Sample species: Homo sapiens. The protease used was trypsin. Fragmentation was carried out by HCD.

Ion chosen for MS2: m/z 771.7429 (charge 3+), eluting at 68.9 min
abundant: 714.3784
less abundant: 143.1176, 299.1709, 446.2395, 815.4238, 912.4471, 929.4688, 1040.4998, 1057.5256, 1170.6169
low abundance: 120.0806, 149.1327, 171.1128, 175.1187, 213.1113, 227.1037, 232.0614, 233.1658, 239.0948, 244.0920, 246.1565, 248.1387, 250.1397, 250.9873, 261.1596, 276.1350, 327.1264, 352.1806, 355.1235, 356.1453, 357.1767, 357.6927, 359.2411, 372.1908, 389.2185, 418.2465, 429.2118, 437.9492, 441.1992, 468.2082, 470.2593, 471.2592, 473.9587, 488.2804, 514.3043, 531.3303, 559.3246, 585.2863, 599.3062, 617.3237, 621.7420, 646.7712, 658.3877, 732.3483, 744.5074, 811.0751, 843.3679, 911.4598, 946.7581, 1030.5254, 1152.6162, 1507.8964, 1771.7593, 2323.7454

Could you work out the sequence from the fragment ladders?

For precursor m/z 771.7429 and charge 3+: neutral mass 2312.207 Da.

y series, read from the C-terminus, starting from water plus a proton (19.018):
y1 175.1187: +156.1009 = R
y2 246.1565: +71.0378 = A
y3 359.2411: +113.0846 = L/I
y4 488.2804: +129.0393 = E
y5 617.3237: +129.0433 = E
y6 714.3784: +97.0547 = P
y7 815.4238: +101.0454 = T
y8 929.4688: +114.0450 = N
y9 1057.5256: +128.0568 = Q
y10 1170.6169: +113.0913 = L/I
From the final y ion to the full peptide (MH+): 1142.60 = an unread stretch

From the N-terminus, the b series, with one proton (1.007) as its origin:
b2 171.1128: +170.1055 = a mass that would fit A + V, or G + L/I
b3 299.1709: +128.0581 = Q
b4 446.2395: +147.0686 = F
b5 559.3246: +113.0851 = L/I
b6 658.3877: +99.0631 = V
b ion 1030.5254: +372.1377 = an unread stretch

Across the two ladders, b 1030.5254 to the complement of y 1170.6169: 113.08 = L/I

The steps fix [gap 170.1055]QFLV[gap 372.1377]LLQNTPEELAR, where a mass stands for residues that they leave open. Leu and Ile weigh the same, so both are written L.

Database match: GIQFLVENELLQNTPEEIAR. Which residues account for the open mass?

170.1055 = GI (calculated 170.106)
372.1377 = ENE (calculated 372.128)
The whole peptide comes to 2312.201 Da, against 2312.207 measured.

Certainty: 0.99
Peak assignments:
- y1 +R, 175.12
- y2 +A, 246.16
- y3 +I, 359.24
- y4 +E, 488.28
- y5 +E, 617.32
- y6 +P, 714.38
- y6^2+, 357.69
- y7 +T, 815.42
- y8 +N, 929.47
- y9 +Q, 1057.53
- y10 +L, 1170.62
- b2 +GI, 171.11
- b3 +Q, 299.17
- b4 +F, 446.24
- b5 +L, 559.32
- b6 +V, 658.39
- b9 +ENE, 1030.53
- y4-NH3, 471.26
- y8-H2O, 911.46
- y8-NH3, 912.45
- y9-NH3, 1040.50
- b4-NH3, 429.21
- a2, 143.12
- a4, 418.25
- a5, 531.33
- int PE, 227.10
- int FL-CO, 233.17
- int EN, 244.09
- int QF-CO, 248.14
- int FL, 261.16
- int QF, 276.14
- int PEE, 356.15
- int NEL, 357.18
- int IQF, 389.22
- int NELL, 470.26
- imm F, 120.08